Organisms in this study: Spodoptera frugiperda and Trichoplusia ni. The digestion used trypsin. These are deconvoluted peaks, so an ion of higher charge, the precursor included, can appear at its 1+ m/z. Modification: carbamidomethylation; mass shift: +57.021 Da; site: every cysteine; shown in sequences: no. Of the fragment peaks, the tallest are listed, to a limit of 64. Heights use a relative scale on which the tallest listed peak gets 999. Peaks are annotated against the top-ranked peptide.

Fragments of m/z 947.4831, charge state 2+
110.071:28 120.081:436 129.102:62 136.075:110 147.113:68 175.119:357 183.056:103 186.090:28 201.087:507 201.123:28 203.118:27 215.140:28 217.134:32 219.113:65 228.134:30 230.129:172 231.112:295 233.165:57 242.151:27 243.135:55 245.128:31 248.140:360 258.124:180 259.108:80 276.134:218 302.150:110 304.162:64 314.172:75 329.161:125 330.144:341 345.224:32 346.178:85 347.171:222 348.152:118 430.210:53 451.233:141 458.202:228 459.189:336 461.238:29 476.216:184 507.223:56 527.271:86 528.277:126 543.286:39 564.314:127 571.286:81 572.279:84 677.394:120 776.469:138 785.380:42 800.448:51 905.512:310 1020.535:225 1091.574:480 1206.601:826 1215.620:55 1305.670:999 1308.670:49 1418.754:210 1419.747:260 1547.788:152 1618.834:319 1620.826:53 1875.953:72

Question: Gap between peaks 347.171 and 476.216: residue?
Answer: The two peaks differ by 129.045; this matches glutamate (E), residue mass 129.043.

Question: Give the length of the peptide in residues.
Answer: Peptide length = 16 residues.

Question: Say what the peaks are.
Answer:
m/z 120.081: imm. F
m/z 175.119: y1
m/z 201.087: internal AE
m/z 215.140: internal EI-CO
m/z 219.113: internal FA
m/z 243.135: internal EI
m/z 248.140: a2
m/z 258.124: b2-H2O
m/z 259.108: b2-NH3
m/z 276.134: b2
m/z 304.162: y2
m/z 314.172: internal AEI
m/z 329.161: b3-H2O
m/z 330.144: b3-NH3
m/z 347.171: b3
m/z 451.233: y3
m/z 458.202: b4-H2O
m/z 459.189: b4-NH3
m/z 461.238: internal FAEI
m/z 476.216: b4
m/z 564.314: y4
m/z 571.286: b5-H2O
m/z 677.394: y5
m/z 776.469: y6
m/z 785.380: b7-H2O
m/z 905.512: y7
m/z 1020.535: y8
m/z 1091.574: y9
m/z 1206.601: y10
m/z 1305.670: y11
m/z 1418.754: y12
m/z 1419.747: y12 13C
m/z 1547.788: y13
m/z 1618.834: y14

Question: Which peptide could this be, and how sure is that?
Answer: QFAEIVDADEVLLFER - 99%

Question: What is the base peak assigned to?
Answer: At m/z 1305.670 the ion is y11, which denotes the last 11 residues (VDADEVLLFER), charge 1+.

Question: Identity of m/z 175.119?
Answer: m/z 175.119 is labelled y1, which refers to the last residue (R), charge 1+.

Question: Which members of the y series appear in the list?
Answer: y1, y2, y3, y4, y5, y6, y7, y8, y9, y10, y11, y12, y13 and y14.